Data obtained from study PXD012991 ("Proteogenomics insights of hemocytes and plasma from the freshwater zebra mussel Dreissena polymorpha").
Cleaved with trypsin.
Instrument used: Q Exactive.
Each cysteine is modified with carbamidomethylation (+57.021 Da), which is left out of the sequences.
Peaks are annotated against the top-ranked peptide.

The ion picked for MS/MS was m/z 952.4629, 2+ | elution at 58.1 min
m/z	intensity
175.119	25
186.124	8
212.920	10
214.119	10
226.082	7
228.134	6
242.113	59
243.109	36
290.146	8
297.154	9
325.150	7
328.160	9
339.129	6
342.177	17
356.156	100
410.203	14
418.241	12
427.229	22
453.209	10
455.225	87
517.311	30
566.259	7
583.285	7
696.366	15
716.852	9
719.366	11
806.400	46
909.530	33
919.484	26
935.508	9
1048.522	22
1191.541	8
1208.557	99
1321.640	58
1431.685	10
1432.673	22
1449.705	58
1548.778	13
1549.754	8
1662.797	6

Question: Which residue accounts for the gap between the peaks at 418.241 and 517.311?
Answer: Observed difference: 99.070. Matching residue: valine (V). Residue mass: 99.068.

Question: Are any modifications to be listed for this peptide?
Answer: Yes, acetylation on the N-terminus.

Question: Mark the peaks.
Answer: [(175.119, "y1"), (214.119, "a2"), (228.134, "int(VQ)"), (242.113, "b2"), (243.109, "int(QN)"), (290.146, "y2"), (328.160, "a3"), (339.129, "b3-17"), (342.177, "int(QNV)"), (356.156, "b3"), (418.241, "y3"), (427.229, "a4"), (455.225, "b4"), (517.311, "y4"), (566.259, "b5-17"), (583.285, "b5"), (696.366, "b6"), (719.366, "y6"), (806.400, "y7"), (919.484, "y8"), (1048.522, "y9"), (1191.541, "y10-17"), (1208.557, "y10"), (1321.640, "y11"), (1431.685, "y12-18"), (1432.673, "y12-17"), (1449.705, "y12"), (1548.778, "y13"), (1662.797, "y14")]

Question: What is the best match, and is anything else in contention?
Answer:
1) [Acetyl]-AQNVQICEISSDVKDR (99%)

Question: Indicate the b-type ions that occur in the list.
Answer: b2, b3, b4, b5 and b6.